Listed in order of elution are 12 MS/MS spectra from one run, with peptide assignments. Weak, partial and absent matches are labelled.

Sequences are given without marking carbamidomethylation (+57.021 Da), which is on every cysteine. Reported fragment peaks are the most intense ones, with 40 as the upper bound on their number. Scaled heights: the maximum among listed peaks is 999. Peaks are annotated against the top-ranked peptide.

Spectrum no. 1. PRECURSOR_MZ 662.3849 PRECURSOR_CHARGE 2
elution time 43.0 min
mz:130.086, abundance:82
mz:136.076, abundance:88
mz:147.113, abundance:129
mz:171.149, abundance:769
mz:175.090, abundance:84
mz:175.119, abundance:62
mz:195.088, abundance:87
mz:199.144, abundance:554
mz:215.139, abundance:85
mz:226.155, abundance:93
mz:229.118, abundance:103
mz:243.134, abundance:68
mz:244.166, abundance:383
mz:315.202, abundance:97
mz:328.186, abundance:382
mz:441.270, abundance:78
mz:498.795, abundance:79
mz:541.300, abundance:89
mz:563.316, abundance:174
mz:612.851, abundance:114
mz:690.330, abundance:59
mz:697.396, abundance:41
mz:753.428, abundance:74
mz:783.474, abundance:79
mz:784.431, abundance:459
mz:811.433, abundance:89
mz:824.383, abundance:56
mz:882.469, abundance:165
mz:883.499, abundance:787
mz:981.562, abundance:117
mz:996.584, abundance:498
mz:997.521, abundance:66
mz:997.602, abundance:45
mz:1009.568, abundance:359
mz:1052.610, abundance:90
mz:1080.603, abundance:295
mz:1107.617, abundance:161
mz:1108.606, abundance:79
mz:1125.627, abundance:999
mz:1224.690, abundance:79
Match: unassigned
Measured neutral mass: 1322.755 Da

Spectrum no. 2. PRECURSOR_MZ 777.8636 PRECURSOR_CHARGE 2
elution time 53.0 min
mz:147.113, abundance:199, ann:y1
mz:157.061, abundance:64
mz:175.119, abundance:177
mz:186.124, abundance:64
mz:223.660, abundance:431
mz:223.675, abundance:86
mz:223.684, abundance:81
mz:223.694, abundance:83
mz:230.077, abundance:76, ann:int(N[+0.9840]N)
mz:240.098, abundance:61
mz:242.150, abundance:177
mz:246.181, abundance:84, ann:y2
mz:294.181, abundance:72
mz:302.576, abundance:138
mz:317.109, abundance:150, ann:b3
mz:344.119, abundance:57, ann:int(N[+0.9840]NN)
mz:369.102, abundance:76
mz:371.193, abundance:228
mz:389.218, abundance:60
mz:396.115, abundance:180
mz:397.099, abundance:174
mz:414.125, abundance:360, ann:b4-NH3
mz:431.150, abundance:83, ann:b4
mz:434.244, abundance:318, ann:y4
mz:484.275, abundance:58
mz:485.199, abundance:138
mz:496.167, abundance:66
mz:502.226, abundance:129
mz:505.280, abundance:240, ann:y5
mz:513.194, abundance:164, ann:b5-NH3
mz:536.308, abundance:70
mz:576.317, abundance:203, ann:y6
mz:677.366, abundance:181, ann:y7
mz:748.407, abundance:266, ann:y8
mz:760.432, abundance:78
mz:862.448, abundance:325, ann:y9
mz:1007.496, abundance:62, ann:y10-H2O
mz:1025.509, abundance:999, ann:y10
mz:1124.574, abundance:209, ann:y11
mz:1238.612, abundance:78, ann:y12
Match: SN[+0.9840]NNVYNATAAGMVK (85%) or SNN[+0.9840]NVYNATAAGMVK (15%)
Elemental formula: C64H103N19O24S
Share of listed intensity explained: 60%
From protein: Cytochrome f (petA, A0A1D8DAS4)
Measured neutral mass: 1553.713 Da

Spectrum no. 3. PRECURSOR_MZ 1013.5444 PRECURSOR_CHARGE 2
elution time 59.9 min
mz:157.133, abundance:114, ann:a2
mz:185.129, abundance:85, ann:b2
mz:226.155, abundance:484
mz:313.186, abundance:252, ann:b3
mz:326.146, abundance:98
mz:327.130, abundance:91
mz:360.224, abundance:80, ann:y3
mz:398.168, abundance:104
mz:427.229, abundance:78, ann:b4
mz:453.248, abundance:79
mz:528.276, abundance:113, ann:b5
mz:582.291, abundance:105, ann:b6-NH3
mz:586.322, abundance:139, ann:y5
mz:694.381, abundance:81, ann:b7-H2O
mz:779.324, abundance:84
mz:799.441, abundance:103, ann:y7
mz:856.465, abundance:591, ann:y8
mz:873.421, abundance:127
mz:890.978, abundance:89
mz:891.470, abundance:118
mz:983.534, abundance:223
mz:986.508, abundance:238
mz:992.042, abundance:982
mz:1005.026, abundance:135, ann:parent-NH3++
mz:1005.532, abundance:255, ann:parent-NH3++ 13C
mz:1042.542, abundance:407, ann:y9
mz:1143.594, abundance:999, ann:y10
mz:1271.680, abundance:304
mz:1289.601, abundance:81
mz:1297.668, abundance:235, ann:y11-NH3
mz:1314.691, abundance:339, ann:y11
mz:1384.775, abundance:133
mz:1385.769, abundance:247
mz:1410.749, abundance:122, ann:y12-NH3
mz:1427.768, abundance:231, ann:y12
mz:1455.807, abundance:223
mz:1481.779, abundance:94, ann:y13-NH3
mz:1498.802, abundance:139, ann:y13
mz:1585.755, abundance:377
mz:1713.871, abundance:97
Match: ALQNTALK[+43.0058]TWGGRPENVK (90%)
Elemental formula: C88H144N28O27
Share of listed intensity explained: 53%
From protein: Fructose-bisphosphate aldolase (KK1_021898, A0A151TMM9)
Measured neutral mass: 2025.074 Da

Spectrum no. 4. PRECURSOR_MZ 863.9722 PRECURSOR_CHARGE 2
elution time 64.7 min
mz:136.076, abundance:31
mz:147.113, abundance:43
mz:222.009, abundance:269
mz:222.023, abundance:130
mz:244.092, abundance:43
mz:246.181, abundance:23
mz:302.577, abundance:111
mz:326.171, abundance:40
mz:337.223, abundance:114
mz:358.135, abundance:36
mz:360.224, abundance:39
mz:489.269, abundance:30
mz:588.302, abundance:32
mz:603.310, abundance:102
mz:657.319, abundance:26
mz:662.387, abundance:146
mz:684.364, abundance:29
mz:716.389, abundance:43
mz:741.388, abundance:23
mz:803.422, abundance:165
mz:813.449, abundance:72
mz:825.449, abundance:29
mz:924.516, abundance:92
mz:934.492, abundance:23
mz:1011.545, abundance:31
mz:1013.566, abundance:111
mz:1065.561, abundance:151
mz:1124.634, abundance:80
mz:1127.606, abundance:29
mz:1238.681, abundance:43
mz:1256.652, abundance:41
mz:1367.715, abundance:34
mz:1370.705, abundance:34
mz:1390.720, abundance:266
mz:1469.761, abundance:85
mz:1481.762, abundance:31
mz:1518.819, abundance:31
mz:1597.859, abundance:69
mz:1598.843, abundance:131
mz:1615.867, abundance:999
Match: no reliable match
Measured neutral mass: 1725.930 Da

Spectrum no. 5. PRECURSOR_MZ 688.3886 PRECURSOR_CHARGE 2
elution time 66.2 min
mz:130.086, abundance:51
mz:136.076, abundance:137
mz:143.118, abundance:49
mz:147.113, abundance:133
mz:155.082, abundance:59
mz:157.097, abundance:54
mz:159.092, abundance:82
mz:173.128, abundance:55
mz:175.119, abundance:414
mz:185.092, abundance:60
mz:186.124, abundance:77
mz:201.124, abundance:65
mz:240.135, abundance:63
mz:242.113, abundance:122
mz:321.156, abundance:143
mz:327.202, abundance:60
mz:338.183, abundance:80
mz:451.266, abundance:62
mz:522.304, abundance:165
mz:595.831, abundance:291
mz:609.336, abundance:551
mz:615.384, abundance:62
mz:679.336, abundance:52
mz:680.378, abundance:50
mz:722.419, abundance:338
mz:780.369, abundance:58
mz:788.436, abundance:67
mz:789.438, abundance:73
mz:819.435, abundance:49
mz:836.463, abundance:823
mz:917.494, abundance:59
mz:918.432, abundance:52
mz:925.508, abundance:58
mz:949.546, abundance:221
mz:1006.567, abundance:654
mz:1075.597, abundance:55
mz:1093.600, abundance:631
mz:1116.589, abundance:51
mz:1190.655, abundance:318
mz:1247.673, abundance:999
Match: no confident match
Measured neutral mass: 1374.763 Da

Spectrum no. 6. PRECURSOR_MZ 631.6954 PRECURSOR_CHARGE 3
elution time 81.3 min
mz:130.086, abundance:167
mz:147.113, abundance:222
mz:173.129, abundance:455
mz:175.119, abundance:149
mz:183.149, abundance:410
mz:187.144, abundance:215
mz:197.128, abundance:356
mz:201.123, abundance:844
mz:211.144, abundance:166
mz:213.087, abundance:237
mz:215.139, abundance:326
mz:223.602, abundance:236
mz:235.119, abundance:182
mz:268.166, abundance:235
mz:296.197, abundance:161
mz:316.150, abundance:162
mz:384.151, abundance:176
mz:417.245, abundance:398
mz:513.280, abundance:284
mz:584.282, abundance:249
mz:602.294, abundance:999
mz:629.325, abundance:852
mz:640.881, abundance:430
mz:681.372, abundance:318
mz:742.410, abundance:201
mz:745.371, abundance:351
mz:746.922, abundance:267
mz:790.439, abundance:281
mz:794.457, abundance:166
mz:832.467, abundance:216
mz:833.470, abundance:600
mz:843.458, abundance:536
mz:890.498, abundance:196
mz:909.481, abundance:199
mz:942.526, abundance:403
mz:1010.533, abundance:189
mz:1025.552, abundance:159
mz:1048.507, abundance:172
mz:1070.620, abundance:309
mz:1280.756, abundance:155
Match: no peptide assigned
Measured neutral mass: 1892.064 Da

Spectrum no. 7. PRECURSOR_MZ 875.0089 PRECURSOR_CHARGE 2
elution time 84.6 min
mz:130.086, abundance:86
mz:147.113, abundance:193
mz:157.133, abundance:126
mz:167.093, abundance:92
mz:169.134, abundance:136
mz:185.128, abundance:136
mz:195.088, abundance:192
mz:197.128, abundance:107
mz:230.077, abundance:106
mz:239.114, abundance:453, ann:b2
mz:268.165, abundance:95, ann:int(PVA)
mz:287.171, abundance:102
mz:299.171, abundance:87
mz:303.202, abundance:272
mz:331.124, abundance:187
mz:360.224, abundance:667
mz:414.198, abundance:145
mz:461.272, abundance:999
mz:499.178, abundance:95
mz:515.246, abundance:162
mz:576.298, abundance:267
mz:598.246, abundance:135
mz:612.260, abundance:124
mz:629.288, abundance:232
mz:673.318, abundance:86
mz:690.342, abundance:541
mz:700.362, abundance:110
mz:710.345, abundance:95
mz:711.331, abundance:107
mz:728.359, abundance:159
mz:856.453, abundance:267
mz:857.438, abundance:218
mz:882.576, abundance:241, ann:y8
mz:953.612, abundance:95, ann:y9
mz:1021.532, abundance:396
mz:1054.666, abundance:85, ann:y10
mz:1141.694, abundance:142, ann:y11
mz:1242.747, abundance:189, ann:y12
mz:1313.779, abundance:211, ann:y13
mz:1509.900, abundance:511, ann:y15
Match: THPVATSTAPTVLALLR selected as M+1 (90%)
Elemental formula: C78H134N22O23
Share of listed intensity explained: 23%
From protein: Glutamyl-tRNA(Gln) amidotransferase subunit A (KK1_007022, A0A151U4X2)
Measured neutral mass: 1748.003 Da (M+1 peak)

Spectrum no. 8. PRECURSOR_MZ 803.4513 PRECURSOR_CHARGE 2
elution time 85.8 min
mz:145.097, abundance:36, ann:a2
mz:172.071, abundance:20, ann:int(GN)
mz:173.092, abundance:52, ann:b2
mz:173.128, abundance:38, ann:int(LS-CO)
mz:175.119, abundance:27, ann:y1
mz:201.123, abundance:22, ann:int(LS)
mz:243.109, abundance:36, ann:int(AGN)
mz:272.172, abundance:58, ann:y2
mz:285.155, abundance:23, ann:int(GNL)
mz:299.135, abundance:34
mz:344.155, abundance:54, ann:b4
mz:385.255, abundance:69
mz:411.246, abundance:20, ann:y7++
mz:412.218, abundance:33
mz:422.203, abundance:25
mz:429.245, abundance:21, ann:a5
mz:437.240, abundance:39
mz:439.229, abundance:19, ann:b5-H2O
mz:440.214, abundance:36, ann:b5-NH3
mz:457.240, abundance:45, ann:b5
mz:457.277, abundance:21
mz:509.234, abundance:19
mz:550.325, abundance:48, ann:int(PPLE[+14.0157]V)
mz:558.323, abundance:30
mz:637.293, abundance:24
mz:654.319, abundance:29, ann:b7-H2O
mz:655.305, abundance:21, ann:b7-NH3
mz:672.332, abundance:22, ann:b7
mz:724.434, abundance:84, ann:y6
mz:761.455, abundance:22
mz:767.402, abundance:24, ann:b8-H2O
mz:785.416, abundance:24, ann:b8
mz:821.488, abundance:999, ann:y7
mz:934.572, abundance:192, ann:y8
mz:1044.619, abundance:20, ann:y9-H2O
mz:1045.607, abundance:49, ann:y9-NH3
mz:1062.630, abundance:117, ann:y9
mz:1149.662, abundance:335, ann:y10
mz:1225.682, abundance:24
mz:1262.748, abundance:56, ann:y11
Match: TAGNLSQLPPLE[+14.0157]VPR (40%)
Measured neutral mass: 1604.888 Da

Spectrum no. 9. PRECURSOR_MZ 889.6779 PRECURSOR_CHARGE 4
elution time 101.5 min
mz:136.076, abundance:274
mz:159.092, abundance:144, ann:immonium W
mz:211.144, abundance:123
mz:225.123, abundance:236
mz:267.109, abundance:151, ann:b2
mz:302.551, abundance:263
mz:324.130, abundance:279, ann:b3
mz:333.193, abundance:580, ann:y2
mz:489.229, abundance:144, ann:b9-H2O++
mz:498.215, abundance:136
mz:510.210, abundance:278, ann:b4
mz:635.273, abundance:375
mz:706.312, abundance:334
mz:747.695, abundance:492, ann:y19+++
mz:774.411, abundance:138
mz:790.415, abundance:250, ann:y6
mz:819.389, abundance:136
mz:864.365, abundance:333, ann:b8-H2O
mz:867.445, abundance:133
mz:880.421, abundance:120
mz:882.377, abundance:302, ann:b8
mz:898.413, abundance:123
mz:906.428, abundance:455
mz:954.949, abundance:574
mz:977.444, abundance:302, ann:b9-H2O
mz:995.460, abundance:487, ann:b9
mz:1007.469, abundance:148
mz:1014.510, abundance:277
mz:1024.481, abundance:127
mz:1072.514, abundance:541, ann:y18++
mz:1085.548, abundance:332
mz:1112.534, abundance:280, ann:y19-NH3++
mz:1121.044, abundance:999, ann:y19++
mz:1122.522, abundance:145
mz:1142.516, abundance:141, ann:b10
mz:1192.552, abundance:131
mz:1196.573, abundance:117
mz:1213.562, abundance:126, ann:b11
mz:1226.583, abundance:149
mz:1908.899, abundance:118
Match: EHGWPSSTLFATPPTNDEDRANLIDTLQDWK selected as M+1 (90%)
Elemental formula: C157H232N42O53
Share of listed intensity explained: 54%
From protein: Protein cbbY (KK1_029012, A0A151S3G2)
Measured neutral mass: 3554.682 Da (M+1 peak)

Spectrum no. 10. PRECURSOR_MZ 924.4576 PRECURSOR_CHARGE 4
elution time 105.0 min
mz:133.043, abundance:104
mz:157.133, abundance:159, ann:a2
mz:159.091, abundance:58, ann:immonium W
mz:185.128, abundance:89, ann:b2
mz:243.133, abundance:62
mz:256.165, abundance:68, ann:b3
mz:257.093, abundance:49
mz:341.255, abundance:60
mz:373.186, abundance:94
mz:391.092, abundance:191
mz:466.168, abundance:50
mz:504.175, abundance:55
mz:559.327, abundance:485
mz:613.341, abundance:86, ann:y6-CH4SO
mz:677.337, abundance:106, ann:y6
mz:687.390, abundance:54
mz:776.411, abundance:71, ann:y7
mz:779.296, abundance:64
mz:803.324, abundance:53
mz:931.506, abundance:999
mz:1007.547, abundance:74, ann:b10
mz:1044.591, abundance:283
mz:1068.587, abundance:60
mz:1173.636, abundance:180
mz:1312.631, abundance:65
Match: LAALSDVTHVFFVSWTNRPTESENSEVNGAM[+15.9949]LR selected as M+1 (60%)
Measured neutral mass: 3693.801 Da (M+1 peak)

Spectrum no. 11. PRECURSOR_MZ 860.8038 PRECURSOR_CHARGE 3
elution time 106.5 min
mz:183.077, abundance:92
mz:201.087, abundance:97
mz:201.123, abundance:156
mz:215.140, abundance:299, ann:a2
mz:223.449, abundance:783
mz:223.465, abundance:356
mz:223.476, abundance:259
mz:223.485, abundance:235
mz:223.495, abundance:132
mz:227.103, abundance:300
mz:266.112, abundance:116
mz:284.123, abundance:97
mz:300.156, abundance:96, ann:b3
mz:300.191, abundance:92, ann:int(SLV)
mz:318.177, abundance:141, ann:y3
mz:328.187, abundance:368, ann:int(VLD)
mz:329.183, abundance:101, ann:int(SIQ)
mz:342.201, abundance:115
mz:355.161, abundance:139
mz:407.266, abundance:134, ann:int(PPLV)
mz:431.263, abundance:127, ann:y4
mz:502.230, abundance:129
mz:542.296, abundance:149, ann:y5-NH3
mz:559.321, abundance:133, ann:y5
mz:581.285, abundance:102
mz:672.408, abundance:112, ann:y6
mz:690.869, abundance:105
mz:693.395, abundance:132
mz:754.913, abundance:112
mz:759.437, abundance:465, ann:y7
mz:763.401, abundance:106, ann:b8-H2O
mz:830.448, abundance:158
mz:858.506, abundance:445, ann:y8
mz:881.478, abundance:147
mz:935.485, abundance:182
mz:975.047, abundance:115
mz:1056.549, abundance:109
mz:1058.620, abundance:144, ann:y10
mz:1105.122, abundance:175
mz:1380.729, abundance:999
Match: IEGSSPPLVLDGQDLSLVSIQLNGK selected as M+1 (90%)
Elemental formula: C113H191N29O39
Share of listed intensity explained: 35%
From protein: Aminopeptidase N (KK1_011902, A0A151TF15)
Measured neutral mass: 2579.390 Da (M+1 peak)

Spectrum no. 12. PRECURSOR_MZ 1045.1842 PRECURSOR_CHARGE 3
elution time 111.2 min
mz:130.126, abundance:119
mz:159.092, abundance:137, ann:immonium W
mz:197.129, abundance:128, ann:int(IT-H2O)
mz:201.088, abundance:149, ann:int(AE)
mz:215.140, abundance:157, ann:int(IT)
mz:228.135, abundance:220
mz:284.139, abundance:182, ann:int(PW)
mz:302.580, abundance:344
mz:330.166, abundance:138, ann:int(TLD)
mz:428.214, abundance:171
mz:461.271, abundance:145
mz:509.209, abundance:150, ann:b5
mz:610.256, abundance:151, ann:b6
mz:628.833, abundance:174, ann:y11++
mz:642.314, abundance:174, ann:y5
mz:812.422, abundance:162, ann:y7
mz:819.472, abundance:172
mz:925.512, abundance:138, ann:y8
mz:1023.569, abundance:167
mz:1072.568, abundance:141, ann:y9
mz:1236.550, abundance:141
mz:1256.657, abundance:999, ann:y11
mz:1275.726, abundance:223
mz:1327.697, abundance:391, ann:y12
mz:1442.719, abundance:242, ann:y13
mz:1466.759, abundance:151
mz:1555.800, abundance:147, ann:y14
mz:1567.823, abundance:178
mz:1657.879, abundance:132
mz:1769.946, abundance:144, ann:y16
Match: GHENATAENGPWVITLDAPSFIAVMQHAR selected as M+1 (90%)
Elemental formula: C138H210N40O42S
Share of listed intensity explained: 64%
From protein: oligopeptidase A (KK1_012667, A0A151THA9)
Measured neutral mass: 3132.531 Da (M+1 peak)

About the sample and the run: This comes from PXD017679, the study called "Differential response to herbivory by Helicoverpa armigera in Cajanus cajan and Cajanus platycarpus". The sample was obtained from Cajanus cajan. The proteins were cleaved with trypsin. Run on Q Exactive HF.